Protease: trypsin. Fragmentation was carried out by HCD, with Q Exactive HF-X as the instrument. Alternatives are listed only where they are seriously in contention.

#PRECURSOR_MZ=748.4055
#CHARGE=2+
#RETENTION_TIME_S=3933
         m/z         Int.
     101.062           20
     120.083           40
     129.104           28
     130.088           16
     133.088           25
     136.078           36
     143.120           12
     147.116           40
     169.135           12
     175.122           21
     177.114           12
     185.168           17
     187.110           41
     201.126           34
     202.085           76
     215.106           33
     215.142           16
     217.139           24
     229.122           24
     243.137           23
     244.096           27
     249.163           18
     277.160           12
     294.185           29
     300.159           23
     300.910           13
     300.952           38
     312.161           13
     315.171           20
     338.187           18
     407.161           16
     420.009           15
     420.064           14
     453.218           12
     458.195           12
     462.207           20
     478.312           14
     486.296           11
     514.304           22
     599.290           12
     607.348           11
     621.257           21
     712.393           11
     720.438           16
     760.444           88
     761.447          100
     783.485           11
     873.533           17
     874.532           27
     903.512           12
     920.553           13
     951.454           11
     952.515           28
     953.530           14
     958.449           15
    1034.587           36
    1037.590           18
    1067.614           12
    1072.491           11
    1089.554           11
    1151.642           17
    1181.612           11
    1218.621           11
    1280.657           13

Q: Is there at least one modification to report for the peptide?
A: Yes, it bears oxidation on M4.

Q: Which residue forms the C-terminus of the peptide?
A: Lysine, K.

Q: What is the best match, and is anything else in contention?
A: SNIM(ox)NSILEAIFK - almost certain

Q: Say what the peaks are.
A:
m/z 120.08: Imm-F
m/z 129.10: y1-H2O
m/z 130.09: y1-NH3
m/z 147.12: y1
m/z 202.09: b2
m/z 277.16: y2-NH3
m/z 294.19: y2
m/z 315.17: b3
m/z 462.21: b4
m/z 478.31: y4
m/z 599.29: b6-CH4SO
m/z 607.35: y5
m/z 720.44: y6
m/z 903.51: y8-NH3
m/z 920.55: y8
m/z 1034.59: y9
m/z 1072.49: b10-NH3
m/z 1089.55: b10
m/z 1181.61: y10

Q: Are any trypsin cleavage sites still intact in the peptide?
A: No missed sites.

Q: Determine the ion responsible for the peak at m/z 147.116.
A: m/z 147.116: y1, the last residue (K), charge 1+.

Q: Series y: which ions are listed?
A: y1, y2, y4, y5, y6, y8, y9 and y10.